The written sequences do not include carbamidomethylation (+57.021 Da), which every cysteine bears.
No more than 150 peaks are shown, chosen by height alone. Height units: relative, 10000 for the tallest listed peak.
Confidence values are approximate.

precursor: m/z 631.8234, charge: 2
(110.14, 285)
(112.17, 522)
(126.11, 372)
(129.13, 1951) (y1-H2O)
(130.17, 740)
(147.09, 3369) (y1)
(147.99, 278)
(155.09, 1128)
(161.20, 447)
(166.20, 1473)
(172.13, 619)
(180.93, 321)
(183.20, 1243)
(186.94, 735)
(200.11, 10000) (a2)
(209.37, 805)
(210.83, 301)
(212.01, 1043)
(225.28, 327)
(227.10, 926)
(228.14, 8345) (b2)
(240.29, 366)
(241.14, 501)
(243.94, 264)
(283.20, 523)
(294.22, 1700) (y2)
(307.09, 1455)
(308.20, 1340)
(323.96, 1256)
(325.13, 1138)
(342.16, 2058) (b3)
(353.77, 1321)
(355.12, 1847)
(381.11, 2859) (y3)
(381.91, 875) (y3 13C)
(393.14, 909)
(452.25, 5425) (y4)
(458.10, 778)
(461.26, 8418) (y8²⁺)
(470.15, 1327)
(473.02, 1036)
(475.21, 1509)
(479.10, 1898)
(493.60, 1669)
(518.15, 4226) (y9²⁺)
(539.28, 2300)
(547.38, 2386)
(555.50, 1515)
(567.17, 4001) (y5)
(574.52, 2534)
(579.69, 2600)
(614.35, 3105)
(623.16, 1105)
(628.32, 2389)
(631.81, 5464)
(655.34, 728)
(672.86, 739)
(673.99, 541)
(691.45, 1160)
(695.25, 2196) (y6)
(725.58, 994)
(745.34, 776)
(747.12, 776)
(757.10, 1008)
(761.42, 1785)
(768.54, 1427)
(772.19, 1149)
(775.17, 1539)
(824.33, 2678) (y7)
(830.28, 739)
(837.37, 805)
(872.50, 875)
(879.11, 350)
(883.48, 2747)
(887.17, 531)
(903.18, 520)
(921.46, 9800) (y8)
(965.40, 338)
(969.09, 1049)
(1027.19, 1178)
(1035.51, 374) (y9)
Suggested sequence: NINPEKDASFK (prob. 99%)
Modified residues: none
Calculated mass: 1261.6303 Da
Precursor mass error: +1.6 ppm
Backbone bonds with an ion: 9 of 10
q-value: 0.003
Order not fixed by the main ion series: N1-I2

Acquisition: For digestion, trypsin was used. Analysis was carried out on Orbitrap Fusion Lumos. Fragment m/z values are accurate only to about 0.5.